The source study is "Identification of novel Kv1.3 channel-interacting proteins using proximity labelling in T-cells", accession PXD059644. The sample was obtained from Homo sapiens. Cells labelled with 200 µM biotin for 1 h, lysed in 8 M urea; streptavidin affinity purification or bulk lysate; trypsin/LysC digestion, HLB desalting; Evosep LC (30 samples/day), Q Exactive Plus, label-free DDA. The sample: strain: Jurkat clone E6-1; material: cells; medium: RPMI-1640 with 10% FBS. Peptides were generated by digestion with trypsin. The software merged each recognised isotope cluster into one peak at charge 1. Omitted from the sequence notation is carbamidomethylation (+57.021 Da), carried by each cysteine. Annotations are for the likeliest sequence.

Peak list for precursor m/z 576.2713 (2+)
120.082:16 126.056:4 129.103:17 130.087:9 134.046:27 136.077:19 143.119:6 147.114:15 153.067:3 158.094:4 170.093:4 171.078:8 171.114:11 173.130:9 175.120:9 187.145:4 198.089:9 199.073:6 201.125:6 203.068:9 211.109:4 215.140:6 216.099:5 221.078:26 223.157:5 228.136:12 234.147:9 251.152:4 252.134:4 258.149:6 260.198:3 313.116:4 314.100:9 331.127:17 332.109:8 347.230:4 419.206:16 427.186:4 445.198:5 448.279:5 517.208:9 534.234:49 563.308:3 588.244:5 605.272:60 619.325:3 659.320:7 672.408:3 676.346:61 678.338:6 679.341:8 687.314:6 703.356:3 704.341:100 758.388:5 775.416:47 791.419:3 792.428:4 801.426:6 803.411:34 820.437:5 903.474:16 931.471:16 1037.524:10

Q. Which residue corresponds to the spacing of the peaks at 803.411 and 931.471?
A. Gap 128.060: glutamine (Q), residue mass 128.059.

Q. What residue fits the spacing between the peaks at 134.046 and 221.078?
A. The two peaks differ by 87.032; this matches serine (S), residue mass 87.032.

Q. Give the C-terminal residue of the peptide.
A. Aspartate, i.e. D.

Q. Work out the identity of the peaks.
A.
134.046 y1
221.078 y2
419.206 b3
534.234 b4
605.272 b5
704.341 b6
803.411 b7
931.471 b8
203.068 y2-H2O
331.127 y3-H2O
332.109 y3-NH3
517.208 b4-NH3
588.244 b5-NH3
687.314 b6-NH3
676.346 a6
775.416 a7
903.474 a8
143.119 int AV-CO
171.114 int AV
198.089 int QS-H2O
216.099 int QS
228.136 int VQ
120.082 immonium F

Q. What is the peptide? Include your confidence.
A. RFDDAVVQSD
Estimated confidence: 99%
Next best: nothing close

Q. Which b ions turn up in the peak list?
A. b3, b4, b5, b6, b7 and b8.

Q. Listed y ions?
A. y1 and y2.